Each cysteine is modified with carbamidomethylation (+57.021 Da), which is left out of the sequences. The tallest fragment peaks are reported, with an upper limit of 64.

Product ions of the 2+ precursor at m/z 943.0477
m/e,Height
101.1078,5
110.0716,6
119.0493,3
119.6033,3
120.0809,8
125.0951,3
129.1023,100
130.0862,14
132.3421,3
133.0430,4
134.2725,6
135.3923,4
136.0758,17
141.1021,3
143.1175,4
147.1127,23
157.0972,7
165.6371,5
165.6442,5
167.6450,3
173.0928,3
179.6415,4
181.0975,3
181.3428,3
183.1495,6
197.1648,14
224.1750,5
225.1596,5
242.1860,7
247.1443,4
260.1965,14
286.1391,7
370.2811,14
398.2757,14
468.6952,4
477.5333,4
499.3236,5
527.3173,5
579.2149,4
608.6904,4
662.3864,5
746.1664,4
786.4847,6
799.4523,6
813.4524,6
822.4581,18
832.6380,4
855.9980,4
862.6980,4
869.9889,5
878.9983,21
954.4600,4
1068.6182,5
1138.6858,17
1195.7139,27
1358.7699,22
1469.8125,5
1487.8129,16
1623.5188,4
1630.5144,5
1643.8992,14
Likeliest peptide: KLGVEYGPAAIREAGLLK
Confidence in the match: 99%
Modified residues: none
Chemical formula: C86H145N23O24
Calculated mass: 1884.0833 Da
Precursor mass error: -1.3 ppm
Explained intensity: 71%
Bonds covered: 9 of 17
Order not fixed by the main ion series: G3-V4, P8-I11, R12-L16
Fragment ions: 101.1078 a1, 129.1023 y1-H2O, 130.0862 y1-NH3, 136.0758 imm Y, 147.1127 y1, 157.0972 GV internal, 224.1750 b2-H2O, 225.1596 b2-NH3, 242.1860 b2, 260.1965 y2, 286.1391 GVE internal, 370.2811 a4, 398.2757 b4, 499.3236 a5, 527.3173 b5, 786.4847 y7, 813.4524 b16++, 822.4581 y16++, 869.9889 b17++, 878.9983 y17++, 1138.6858 y11, 1195.7139 y12, 1358.7699 y13, 1469.8125 y14-H2O, 1487.8129 y14, 1643.8992 y16

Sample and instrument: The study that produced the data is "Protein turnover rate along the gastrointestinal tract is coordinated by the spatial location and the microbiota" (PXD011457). The sample was taken from Mus musculus. The sample: fraction: SAX fraction pH 3. The proteins were cleaved with trypsin. Fragmentation: HCD.